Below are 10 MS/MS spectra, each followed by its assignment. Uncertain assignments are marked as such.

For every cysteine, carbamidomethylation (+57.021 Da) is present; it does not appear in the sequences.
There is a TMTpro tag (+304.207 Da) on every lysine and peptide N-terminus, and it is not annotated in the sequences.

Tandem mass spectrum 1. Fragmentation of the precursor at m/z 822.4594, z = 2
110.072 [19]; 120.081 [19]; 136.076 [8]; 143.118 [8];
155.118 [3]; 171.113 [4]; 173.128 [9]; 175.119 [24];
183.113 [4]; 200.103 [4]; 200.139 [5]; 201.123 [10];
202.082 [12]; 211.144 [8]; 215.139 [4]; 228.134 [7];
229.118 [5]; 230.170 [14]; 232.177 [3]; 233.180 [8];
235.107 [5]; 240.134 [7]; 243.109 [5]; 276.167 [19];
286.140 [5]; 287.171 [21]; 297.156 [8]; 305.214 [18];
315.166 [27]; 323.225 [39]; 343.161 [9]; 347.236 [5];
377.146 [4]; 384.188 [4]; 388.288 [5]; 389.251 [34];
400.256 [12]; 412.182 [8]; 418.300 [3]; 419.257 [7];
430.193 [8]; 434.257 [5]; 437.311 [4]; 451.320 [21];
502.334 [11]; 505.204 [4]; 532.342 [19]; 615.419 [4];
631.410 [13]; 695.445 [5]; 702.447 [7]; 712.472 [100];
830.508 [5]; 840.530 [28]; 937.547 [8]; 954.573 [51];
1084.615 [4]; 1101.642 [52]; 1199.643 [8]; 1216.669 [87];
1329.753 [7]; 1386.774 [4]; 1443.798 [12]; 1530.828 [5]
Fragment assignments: no assignments
Top hit: not identified

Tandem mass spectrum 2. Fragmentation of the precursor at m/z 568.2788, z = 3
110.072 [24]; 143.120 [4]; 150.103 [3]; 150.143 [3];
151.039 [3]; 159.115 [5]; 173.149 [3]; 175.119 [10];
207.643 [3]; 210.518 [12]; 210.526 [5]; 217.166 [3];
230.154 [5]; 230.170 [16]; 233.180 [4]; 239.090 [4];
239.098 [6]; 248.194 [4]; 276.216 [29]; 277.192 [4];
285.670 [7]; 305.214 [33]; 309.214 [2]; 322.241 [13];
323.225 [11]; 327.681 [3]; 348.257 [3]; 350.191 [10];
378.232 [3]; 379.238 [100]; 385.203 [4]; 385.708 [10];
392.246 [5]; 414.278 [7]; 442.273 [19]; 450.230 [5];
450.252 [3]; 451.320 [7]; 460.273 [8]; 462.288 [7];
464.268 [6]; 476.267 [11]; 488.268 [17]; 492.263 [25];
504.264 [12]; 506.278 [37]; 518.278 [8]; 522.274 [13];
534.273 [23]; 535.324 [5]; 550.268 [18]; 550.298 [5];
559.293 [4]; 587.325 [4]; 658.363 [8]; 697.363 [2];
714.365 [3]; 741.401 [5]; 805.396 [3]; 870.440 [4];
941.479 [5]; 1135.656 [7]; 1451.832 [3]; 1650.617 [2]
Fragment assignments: no assignments
Top hit: none found

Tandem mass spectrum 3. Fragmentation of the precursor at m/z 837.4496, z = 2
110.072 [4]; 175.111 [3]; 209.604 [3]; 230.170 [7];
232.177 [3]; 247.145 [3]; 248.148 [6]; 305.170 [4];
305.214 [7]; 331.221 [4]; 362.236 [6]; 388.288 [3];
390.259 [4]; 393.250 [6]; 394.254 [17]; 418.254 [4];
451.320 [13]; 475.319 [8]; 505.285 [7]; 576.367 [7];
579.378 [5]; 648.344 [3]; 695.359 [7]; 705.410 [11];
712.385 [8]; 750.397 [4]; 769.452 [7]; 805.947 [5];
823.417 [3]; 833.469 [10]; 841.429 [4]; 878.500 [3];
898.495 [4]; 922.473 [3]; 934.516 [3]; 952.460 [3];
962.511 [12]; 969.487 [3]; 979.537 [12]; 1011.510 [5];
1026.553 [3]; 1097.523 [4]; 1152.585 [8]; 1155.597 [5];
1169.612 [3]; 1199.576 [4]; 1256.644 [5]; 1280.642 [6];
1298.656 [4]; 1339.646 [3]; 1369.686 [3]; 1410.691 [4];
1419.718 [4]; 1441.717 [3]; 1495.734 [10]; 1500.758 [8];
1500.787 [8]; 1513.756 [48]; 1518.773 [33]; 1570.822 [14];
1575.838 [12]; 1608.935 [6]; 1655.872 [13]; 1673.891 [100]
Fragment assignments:
* 451.320 = y1 +K
* 969.487 = y5
* 1199.576 = y7 +TE
* 475.319 = b2 +VA
* 576.367 = b3 +T
* 705.410 = b4 +E
* 952.460 = y5-NH3
* 1673.891 = precursor
* 305.214 = intact tag
Top hit: VATEMEEEK (confidence 50%)

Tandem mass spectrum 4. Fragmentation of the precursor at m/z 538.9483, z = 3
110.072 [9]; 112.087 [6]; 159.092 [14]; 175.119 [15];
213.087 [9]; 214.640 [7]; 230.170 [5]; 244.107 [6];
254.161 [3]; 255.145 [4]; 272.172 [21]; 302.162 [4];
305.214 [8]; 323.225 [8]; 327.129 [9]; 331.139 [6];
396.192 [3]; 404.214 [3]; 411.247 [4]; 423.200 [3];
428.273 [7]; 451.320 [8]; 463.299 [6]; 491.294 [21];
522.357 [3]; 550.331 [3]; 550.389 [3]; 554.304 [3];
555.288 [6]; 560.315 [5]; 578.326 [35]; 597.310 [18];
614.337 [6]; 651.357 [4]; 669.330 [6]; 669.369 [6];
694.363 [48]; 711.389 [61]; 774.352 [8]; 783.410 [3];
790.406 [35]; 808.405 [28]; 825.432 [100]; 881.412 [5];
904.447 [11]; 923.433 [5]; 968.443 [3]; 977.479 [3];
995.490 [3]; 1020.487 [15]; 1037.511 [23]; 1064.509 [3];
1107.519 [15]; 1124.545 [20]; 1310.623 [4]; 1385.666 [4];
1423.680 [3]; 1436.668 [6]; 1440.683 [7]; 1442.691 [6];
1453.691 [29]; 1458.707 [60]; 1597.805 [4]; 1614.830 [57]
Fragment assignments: no assignments
Top hit: none found

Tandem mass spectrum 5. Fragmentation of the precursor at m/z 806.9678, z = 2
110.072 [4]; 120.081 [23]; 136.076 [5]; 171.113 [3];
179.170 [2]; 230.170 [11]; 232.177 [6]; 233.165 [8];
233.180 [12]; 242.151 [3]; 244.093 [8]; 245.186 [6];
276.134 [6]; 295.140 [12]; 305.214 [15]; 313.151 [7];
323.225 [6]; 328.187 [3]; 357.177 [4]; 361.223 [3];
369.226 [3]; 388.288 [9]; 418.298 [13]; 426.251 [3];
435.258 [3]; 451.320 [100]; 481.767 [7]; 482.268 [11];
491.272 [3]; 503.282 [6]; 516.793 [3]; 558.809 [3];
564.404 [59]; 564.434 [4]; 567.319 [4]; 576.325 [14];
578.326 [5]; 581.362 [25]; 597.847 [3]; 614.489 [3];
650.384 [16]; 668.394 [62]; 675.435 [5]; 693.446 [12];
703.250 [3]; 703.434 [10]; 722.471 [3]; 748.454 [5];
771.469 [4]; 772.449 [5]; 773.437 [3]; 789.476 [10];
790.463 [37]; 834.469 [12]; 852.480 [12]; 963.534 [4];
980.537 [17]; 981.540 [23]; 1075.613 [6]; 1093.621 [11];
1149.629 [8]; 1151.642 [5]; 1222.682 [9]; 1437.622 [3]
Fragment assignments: no assignments
Top hit: unidentified

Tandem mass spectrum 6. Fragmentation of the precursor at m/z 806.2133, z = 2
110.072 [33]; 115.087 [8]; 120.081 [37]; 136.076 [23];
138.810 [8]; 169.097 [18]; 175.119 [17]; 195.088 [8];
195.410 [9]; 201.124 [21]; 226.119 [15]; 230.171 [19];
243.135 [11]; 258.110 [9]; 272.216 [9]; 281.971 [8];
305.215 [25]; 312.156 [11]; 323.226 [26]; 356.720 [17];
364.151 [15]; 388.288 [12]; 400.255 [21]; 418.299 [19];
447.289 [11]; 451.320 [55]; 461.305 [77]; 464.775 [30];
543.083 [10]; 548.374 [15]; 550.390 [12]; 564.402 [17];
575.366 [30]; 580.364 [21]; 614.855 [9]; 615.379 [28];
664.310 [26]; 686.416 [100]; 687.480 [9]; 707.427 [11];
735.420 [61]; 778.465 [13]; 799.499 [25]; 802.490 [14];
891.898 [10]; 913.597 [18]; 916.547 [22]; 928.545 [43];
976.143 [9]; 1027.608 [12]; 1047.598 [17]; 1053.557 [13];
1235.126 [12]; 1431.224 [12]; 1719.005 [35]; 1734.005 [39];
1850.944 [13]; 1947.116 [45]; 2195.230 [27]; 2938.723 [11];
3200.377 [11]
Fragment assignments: no assignments
Top hit: none found

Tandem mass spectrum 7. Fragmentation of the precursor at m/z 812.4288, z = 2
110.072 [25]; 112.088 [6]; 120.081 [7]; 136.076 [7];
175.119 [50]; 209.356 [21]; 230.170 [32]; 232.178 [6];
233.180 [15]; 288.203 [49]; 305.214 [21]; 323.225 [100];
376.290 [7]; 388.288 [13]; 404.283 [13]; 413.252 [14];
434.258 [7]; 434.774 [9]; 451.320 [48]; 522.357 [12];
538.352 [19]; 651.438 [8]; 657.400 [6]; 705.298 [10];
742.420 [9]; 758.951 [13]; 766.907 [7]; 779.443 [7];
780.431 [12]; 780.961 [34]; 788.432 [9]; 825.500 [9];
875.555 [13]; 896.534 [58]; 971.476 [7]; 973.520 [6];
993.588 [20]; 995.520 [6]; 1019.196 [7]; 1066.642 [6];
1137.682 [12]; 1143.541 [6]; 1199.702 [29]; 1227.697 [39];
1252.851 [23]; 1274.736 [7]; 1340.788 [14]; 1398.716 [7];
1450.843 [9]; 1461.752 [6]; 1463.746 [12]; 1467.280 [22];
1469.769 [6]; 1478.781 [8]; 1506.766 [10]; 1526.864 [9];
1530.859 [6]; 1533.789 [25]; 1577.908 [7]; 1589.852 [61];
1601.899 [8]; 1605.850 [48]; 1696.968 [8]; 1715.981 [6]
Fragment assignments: no assignments
Top hit: not identified

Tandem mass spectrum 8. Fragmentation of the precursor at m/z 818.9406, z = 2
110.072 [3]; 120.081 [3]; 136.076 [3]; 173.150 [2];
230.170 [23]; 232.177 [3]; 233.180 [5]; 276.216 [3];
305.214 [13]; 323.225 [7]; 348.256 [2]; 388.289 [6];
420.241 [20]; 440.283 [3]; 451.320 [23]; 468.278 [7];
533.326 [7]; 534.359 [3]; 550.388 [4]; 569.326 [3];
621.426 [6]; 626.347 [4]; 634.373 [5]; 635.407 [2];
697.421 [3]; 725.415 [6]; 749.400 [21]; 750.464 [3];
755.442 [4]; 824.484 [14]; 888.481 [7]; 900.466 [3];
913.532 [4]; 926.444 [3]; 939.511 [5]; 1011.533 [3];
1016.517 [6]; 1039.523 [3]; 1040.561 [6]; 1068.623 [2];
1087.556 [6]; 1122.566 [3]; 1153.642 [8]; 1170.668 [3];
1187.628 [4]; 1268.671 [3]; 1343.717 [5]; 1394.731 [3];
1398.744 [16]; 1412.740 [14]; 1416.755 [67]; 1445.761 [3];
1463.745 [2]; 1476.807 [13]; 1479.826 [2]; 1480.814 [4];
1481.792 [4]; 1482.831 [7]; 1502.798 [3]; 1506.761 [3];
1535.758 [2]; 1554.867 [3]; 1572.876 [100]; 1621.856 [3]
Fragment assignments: no assignments
Top hit: no reliable match

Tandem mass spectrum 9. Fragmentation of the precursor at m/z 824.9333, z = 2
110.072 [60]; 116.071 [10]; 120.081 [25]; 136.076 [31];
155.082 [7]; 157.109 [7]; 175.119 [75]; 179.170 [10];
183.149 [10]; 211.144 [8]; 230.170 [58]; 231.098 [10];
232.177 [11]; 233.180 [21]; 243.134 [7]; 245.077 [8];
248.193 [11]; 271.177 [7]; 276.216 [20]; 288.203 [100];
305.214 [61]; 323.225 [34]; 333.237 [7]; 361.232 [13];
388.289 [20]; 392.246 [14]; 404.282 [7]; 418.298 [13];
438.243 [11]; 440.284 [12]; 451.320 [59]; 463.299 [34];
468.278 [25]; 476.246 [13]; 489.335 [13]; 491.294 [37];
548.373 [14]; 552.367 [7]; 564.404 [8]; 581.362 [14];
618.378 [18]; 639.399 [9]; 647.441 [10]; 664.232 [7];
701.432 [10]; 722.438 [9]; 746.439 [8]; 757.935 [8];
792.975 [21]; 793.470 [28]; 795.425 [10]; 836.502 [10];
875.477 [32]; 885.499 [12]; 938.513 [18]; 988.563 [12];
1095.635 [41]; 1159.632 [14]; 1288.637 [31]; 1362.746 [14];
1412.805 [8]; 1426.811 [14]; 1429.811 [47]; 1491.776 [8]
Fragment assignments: no assignments
Top hit: unidentified

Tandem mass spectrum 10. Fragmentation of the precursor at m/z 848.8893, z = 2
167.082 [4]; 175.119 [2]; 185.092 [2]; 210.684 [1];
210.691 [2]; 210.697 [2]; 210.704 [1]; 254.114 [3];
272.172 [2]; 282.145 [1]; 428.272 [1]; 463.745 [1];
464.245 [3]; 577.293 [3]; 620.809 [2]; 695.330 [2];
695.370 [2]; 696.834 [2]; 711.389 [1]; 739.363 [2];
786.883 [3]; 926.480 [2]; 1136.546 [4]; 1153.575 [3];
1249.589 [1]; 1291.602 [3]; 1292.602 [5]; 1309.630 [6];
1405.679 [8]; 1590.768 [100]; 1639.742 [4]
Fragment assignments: no assignments
Top hit: no reliable match

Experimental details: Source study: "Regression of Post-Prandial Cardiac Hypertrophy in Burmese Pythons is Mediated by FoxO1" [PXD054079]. Sampled organism(s): Python bivittatus. For digestion, trypsin was used. The spectra were recorded on Q Exactive HF-X. Multiply charged fragments may be listed at their singly charged m/z, since the data were charge-deconvoluted.